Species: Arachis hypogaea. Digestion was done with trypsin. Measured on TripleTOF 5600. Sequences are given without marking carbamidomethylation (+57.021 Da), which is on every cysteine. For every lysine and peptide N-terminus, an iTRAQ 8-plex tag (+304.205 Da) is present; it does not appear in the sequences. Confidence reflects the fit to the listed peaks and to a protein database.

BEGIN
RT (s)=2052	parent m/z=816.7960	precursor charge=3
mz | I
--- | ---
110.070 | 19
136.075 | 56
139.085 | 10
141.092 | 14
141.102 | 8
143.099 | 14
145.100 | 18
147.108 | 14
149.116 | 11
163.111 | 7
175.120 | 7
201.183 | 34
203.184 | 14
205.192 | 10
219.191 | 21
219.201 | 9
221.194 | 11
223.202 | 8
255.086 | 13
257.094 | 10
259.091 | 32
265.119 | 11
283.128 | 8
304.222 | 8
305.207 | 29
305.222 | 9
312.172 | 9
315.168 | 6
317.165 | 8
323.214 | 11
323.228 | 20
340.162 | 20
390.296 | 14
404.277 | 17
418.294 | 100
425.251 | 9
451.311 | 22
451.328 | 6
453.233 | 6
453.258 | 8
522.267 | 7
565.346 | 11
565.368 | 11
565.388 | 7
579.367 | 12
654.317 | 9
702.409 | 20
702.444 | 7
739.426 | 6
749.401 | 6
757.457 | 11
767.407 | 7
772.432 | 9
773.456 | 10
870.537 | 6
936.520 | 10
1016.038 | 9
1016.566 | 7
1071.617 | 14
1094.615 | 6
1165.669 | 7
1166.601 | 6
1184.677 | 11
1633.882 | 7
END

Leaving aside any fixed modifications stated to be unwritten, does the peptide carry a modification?
No, none.

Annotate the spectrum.
451.31	y1 +K
565.37	y2 +N
702.41	y3 +H
773.46	y4 +A
936.52	y5 +Y
1016.04	y18++
418.29	b1 +I
757.46	b6
870.54	b7 +L
1071.62	b9 +SN
1184.68	b10 +I
739.43	b6-H2O
390.30	a1
315.17	int(LSN)
340.16	int(PGGGA)
110.07	imm H
136.08	imm Y

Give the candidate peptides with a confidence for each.
  IPGGGALSNIVASAYAHNK, very high, 99%

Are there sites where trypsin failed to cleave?
None.

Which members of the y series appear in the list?
y1, y2, y3, y4, y5 and y18.